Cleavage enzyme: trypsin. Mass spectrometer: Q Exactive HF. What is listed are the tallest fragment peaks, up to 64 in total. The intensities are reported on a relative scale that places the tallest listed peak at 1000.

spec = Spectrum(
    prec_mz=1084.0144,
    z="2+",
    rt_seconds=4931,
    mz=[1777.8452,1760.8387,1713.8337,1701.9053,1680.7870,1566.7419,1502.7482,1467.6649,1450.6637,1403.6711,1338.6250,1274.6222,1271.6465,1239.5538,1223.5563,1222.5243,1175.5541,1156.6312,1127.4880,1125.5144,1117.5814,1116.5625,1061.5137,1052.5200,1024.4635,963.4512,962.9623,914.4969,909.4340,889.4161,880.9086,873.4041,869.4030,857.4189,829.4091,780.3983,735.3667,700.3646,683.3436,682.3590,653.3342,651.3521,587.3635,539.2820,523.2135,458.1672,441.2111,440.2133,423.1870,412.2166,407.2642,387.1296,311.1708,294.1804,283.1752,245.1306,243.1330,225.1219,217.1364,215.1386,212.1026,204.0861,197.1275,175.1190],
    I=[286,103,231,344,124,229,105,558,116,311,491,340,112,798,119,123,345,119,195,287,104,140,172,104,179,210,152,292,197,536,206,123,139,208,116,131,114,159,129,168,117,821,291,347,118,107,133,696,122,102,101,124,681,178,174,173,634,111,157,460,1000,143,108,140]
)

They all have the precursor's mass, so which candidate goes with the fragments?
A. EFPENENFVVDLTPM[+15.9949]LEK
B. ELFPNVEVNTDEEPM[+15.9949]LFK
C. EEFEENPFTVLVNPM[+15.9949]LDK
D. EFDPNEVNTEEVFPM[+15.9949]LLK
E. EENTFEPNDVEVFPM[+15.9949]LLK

ELFPNVEVNTDEEPM[+15.9949]LFK, listed as B.

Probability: 99%
Labelled peaks:
PN internal	212.1026
y5	651.3521
y10	1239.5538
PNVE internal	440.2133
PNV internal	311.1708
b2	243.1330
y12	1467.6649
y15²⁺	889.4161
y11	1338.6250
a2	215.1386
PNVEV internal	539.2820
y10-CH4SO	1175.5541
y11-CH4SO	1274.6222
y12-CH4SO	1403.6711
y9	1125.5144
y15	1777.8452
y15-CH4SO	1713.8337
y13	1566.7419
y15-CH4SO²⁺	857.4189
y15-NH3²⁺	880.9086
y7	909.4340
y8	1024.4635
y2	294.1804
y9-CH4SO	1061.5137
b6-H2O	682.3590
b6	700.3646
y16²⁺	962.9623
y6	780.3983
b6-NH3	683.3436
y14	1680.7870
y10-NH3	1222.5243
b7	829.4091
b2-H2O	225.1219
y3	407.2642